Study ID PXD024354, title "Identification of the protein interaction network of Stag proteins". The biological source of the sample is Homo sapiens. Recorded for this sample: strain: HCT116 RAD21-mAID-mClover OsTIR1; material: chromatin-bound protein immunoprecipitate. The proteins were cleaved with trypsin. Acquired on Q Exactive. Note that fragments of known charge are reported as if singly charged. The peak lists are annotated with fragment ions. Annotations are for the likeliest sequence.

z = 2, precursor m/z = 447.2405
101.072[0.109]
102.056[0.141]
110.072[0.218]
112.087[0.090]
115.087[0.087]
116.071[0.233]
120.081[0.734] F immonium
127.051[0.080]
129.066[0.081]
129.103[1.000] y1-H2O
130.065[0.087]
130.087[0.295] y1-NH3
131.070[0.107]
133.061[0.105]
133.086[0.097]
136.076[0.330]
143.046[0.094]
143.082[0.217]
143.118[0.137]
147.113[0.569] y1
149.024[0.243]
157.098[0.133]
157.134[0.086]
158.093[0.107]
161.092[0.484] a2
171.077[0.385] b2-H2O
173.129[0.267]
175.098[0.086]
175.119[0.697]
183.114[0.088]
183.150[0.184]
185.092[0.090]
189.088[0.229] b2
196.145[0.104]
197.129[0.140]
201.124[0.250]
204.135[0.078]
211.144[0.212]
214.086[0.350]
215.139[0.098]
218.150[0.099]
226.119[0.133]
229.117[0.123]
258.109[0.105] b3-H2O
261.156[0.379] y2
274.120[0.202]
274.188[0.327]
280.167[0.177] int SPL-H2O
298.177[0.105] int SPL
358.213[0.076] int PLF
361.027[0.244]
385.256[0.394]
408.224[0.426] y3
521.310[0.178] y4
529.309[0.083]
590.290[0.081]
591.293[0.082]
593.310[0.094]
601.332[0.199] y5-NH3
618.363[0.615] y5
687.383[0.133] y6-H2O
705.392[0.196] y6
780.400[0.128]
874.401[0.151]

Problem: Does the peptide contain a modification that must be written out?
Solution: Negative.

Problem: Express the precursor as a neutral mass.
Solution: The value is 892.466 Da, the product of (m/z − 1.00728) and 2.

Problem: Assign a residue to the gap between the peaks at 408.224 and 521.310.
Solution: Between the peaks lies a gap of 113.086, matching leucine or isoleucine (L/I), for which the residue mass is 113.084.

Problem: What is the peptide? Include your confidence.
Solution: TSSPLFNK, almost certain, 99%